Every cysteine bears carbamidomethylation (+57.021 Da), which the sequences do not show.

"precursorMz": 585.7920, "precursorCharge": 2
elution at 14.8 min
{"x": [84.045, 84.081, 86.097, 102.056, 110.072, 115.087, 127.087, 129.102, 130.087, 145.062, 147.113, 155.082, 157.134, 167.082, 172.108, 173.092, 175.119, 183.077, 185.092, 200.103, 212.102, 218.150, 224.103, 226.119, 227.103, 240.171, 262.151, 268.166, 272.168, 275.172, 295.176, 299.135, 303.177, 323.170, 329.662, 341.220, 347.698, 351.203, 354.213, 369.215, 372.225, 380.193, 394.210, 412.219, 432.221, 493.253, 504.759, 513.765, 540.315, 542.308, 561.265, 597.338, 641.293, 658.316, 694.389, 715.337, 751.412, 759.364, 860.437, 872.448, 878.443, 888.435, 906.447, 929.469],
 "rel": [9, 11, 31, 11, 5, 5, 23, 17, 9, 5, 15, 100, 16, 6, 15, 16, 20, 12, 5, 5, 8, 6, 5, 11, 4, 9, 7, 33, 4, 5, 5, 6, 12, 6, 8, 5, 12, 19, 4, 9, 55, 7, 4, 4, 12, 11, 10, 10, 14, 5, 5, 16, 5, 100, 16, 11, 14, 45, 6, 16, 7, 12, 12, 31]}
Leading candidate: GSPGLTPEEGAR
Confidence: near certain, 99%
Mods: none
Elemental formula: C48H79N15O19
Calculated mass: 1169.5677 Da
Precursor error: +1.5 ppm
Backbone bonds with an ion: 9 of 11
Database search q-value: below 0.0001
Protein match: Tubulin--tyrosine ligase-like protein 12 SET-like domain-containing protein (TTLL12, A0ABI7ZRJ5)
Species: Felis catus
Measured neutral mass: 1169.569 Da
What each peak is: 658.316 = y6 | 759.364 = y7 | 268.166 = int. PGL | 86.097 = immonium L/I | 929.469 = y9 | 175.119 = y1 | 872.448 = y8 | 303.177 = y3 | 432.221 = y4 | 102.056 = immonium E | 504.759 = y10-H2O++ | 513.765 = y10++ | 369.215 = int. PGLT | 84.045 = immonium E-H2O | 329.662 = y6++ | 299.135 = b4 | 224.103 = b3-H2O | 561.265 = y5 | 641.293 = y6-NH3 | 145.062 = b2 | 394.210 = b5-H2O | 412.219 = b5
Looks chimeric with: EAGPRPPGSGPGPGPAPGAK [z=3] - 147.113 = y1 | 218.150 = y2 | 275.172 = y3 | 372.225 = y4 | 540.315 = y6 | 597.338 = y7 | 694.389 = y8 | 751.412 = y9 | 906.447 = b10

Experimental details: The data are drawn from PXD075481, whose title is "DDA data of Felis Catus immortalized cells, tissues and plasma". Sample from Felis catus. Sample conditions: material: brain tissue; health: healthy. The proteins underwent trypsin digestion. Peptides were fragmented with HCD and the spectra were recorded on Q Exactive HF.